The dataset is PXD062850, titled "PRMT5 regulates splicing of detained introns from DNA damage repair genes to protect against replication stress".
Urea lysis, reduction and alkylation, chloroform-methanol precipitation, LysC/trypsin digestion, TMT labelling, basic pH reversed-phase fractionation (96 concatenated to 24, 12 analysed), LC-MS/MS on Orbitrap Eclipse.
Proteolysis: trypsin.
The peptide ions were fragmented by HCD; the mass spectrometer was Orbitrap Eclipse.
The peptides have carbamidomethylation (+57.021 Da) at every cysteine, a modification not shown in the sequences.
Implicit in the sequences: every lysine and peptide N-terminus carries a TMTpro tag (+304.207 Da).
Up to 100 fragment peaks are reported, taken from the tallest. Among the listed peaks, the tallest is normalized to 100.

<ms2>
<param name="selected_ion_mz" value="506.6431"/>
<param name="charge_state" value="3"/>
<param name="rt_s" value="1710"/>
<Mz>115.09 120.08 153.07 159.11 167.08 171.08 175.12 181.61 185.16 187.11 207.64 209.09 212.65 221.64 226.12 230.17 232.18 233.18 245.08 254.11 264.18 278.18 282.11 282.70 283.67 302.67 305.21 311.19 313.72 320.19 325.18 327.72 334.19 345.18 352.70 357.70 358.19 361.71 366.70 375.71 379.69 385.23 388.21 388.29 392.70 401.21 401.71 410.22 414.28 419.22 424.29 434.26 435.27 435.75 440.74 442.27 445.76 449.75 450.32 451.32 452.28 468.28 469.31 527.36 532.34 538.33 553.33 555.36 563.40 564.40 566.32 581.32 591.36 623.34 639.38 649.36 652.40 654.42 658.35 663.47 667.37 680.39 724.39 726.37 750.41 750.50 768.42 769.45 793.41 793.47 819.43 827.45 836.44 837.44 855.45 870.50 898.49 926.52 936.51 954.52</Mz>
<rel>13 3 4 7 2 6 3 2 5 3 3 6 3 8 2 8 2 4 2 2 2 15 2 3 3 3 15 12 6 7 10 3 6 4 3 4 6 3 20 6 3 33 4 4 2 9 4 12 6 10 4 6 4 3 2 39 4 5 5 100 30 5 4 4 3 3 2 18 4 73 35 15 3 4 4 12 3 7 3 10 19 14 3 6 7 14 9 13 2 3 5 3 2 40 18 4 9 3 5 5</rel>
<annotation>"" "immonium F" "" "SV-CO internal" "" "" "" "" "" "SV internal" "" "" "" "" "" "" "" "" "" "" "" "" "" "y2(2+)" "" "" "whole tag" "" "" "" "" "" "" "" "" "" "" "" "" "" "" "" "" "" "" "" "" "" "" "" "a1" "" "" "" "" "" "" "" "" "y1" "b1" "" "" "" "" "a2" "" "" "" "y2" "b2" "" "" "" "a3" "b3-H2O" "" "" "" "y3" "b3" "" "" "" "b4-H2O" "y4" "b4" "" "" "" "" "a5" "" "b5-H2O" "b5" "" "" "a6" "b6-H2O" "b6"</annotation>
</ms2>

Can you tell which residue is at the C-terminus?
Lysine, i.e. K.

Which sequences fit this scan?
FNTTSVIK, near certain

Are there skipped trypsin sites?
None were missed.

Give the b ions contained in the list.
b1, b2, b3, b4, b5 and b6.

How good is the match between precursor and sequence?
The deviation from the calculated m/z of 506.6443 is -2.3 ppm.

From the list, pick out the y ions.
y1, y2, y3 and y4.